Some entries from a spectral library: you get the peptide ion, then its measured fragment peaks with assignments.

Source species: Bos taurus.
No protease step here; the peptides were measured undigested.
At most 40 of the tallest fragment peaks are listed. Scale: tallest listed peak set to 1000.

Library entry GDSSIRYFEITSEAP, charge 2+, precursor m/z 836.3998
116.070 (rel. 355) [y1]
187.107 (rel. 260) [y2]
189.086 (rel. 56) [internal TS]
199.071 (rel. 47)
288.118 (rel. 110) [internal SEA]
300.118 (rel. 69) [internal TSE-H2O]
318.128 (rel. 68) [internal TSE]
389.166 (rel. 96) [internal TSEA]
433.153 (rel. 138)
570.786 (rel. 51)
584.783 (rel. 131) [b10++]
608.424 (rel. 52)
616.305 (rel. 59) [b6]
626.301 (rel. 67) [b11-H2O++]
715.583 (rel. 49)
743.848 (rel. 57)
766.622 (rel. 54)
769.857 (rel. 74) [b14-H2O++]
779.363 (rel. 71) [b7]
851.248 (rel. 51)
926.433 (rel. 126) [b8]
995.451 (rel. 48)
997.654 (rel. 48)
1027.493 (rel. 51)
1055.474 (rel. 804) [b9]
1099.395 (rel. 47)
1168.559 (rel. 849) [b10]
1251.583 (rel. 64)
1269.607 (rel. 914) [b11]
1320.616 (rel. 287)
1338.632 (rel. 448) [b12-H2O]
1356.637 (rel. 155) [b12]
1443.633 (rel. 78)
1449.654 (rel. 134)
1457.682 (rel. 64) [a13]
1467.670 (rel. 265) [b13-H2O]
1478.893 (rel. 56)
1485.680 (rel. 822) [b13]
1528.722 (rel. 57) [a14]
1556.721 (rel. 1000) [b14]
Confidence in the match: 0.99

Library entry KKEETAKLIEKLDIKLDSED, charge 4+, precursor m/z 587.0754
129.102 (rel. 49) [b2++]
134.045 (rel. 33) [y1]
582.572 (rel. 21) [parent-H2O++++]
687.366 (rel. 10) [b6]
690.373 (rel. 11)
815.466 (rel. 11) [b7]
819.406 (rel. 11) [y7]
934.435 (rel. 17) [y8]
1170.687 (rel. 17)
1294.385 (rel. 11)
1298.762 (rel. 23) [b11]
1411.850 (rel. 11) [b12]
1430.812 (rel. 16)
1526.882 (rel. 20) [b13]
1530.827 (rel. 24) [y13]
1574.867 (rel. 51)
1689.887 (rel. 27)
1996.168 (rel. 35) [b17]
2066.172 (rel. 18) [b18-NH3]
2083.186 (rel. 35) [b18]
2167.218 (rel. 35)
2184.241 (rel. 73) [a19]
2194.223 (rel. 49) [b19-H2O]
2200.172 (rel. 16) [y19-NH3]
2212.239 (rel. 180) [b19]
2217.180 (rel. 74) [y19]
2310.238 (rel. 71)
2328.254 (rel. 312)
2345.274 (rel. 1000) [parent]
2347.282 (rel. 37)
Confidence in the match: 0.99

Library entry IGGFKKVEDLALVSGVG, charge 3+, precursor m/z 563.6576
129.102 (rel. 82)
157.097 (rel. 38) [y2-H2O]
175.107 (rel. 65) [y2]
185.128 (rel. 29) [internal LA]
244.129 (rel. 35) [internal VSG]
859.503 (rel. 27) [b8]
956.516 (rel. 26) [b9-H2O]
974.525 (rel. 49) [b9]
1045.565 (rel. 70)
1069.601 (rel. 36) [b10-H2O]
1083.538 (rel. 46)
1087.612 (rel. 103) [b10]
1130.651 (rel. 97) [a11]
1140.647 (rel. 101) [b11-H2O]
1158.650 (rel. 636) [b11]
1196.629 (rel. 39)
1200.698 (rel. 39)
1213.655 (rel. 40)
1215.672 (rel. 60)
1227.670 (rel. 41)
1243.739 (rel. 263) [a12]
1253.729 (rel. 74) [b12-H2O]
1257.718 (rel. 130)
1267.668 (rel. 111)
1271.734 (rel. 1000) [b12]
1284.693 (rel. 149)
1302.702 (rel. 196)
1342.807 (rel. 78) [a13]
1370.797 (rel. 194) [b13]
1383.766 (rel. 32)
1387.792 (rel. 48)
1397.773 (rel. 74)
1401.773 (rel. 95)
1415.785 (rel. 149)
1439.822 (rel. 179) [b14-H2O]
1457.838 (rel. 55) [b14]
1468.838 (rel. 26)
1486.861 (rel. 28) [a15]
1496.844 (rel. 106) [b15-H2O]
1514.855 (rel. 227) [b15]
Confidence in the match: 0.99